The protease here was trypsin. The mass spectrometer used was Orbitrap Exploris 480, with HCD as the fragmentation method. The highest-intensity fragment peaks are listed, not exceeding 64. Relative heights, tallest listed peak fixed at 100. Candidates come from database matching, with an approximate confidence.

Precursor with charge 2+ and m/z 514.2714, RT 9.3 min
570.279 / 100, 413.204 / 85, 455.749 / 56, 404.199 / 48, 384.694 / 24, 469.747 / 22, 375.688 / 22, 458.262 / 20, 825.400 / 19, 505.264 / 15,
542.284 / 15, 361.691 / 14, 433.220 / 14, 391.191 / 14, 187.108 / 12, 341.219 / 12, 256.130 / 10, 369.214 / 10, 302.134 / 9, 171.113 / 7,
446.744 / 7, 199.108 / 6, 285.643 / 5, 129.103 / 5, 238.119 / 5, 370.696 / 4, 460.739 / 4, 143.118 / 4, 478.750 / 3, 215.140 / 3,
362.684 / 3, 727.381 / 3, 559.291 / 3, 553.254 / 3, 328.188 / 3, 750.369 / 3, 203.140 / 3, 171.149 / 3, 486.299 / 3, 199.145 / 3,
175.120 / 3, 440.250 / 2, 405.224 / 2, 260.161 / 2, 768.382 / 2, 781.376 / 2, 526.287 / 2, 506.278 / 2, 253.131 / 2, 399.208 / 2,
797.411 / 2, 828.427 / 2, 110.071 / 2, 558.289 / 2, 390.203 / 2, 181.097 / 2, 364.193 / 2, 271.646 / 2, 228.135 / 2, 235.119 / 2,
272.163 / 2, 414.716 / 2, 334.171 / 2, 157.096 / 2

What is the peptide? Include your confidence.
RFEHPTGIA (99%)

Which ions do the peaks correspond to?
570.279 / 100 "b4", 413.204 / 85 "b7++", 455.749 / 56 "unknown", 404.199 / 48 "b7-H2O++", 384.694 / 24 "b6++", 469.747 / 22 "b8++", 375.688 / 22 "b6-H2O++", 458.262 / 20 "y5", 825.400 / 19 "b7", 505.264 / 15 "parent-H2O++",
542.284 / 15 "a4", 361.691 / 14 "unknown", 433.220 / 14 "b3", 391.191 / 14 "unknown", 187.108 / 12 "unknown", 341.219 / 12 "unknown", 256.130 / 10 "internal-PTG", 369.214 / 10 "internal-PTGI", 302.134 / 9 "unknown", 171.113 / 7 "internal-GI",
446.744 / 7 "unknown", 199.108 / 6 "internal-PT", 285.643 / 5 "b4++", 129.103 / 5 "unknown", 238.119 / 5 "internal-PTG-H2O", 370.696 / 4 "unknown", 460.739 / 4 "b8-H2O++", 143.118 / 4 "internal-GI-CO", 478.750 / 3 "unknown", 215.140 / 3 "unknown",
362.684 / 3 "y7++", 727.381 / 3 "unknown", 559.291 / 3 "unknown", 553.254 / 3 "b4-NH3", 328.188 / 3 "unknown", 750.369 / 3 "b6-H2O", 203.140 / 3 "y2", 171.149 / 3 "unknown", 486.299 / 3 "unknown", 199.145 / 3 "unknown",
175.120 / 3 "unknown", 440.250 / 2 "y5-H2O", 405.224 / 2 "a3", 260.161 / 2 "y3", 768.382 / 2 "b6", 781.376 / 2 "unknown", 526.287 / 2 "unknown", 506.278 / 2 "unknown", 253.131 / 2 "unknown", 399.208 / 2 "unknown",
797.411 / 2 "a7", 828.427 / 2 "unknown", 110.071 / 2 "immonium H", 558.289 / 2 "unknown", 390.203 / 2 "unknown", 181.097 / 2 "internal-PT-H2O", 364.193 / 2 "unknown", 271.646 / 2 "unknown", 228.135 / 2 "unknown", 235.119 / 2 "internal-HP",
272.163 / 2 "internal-TGI", 414.716 / 2 "unknown", 334.171 / 2 "b5++", 157.096 / 2 "unknown"

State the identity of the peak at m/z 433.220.
The peak at m/z 433.220 is b3: the first 3 residues (RFE), charge 1+.

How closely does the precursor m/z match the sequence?
Since the calculated m/z is 514.2696, the error works out to +3.5 ppm.

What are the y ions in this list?
y2, y3, y5 and y7.

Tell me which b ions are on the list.
b3, b4, b5, b6, b7 and b8.